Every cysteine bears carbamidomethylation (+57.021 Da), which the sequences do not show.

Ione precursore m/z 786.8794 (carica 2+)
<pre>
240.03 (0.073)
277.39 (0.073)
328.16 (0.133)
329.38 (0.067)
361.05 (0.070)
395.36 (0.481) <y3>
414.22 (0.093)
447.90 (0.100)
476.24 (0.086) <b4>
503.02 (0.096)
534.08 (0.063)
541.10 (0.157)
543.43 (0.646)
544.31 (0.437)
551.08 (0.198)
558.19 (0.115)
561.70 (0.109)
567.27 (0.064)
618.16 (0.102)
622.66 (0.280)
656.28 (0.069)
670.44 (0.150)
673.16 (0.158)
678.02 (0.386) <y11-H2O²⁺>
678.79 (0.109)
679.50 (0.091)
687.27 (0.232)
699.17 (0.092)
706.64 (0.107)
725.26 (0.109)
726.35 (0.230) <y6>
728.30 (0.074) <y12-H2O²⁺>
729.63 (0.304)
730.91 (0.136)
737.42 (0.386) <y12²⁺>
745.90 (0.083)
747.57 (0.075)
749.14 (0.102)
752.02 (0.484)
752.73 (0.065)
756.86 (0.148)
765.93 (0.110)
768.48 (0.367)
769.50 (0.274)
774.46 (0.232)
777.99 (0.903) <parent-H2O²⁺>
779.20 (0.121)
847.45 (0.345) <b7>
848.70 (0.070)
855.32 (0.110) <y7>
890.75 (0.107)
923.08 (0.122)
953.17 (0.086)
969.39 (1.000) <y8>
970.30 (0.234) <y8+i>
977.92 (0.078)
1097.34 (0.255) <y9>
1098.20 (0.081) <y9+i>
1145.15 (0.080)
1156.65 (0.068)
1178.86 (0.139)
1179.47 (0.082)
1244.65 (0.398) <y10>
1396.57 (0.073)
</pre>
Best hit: VTQFKNEESDGYR
Estimated confidence: 0.99
Modifications: none
Monoisotopic mass: 1571.7216 Da
Share of listed intensity explained: 40%
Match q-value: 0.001

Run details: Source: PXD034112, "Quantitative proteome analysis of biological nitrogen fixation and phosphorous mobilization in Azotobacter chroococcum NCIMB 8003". Cells washed in phosphate buffer, sonicated, proteins precipitated with 2D Clean-Up kit, resuspended in urea buffer; label-free LC-MS/MS on Orbitrap Fusion. The proteins had been digested by trypsin. These are CID spectra acquired on Orbitrap Fusion. Fragments were measured at unit resolution, so match them within 0.5 m/z.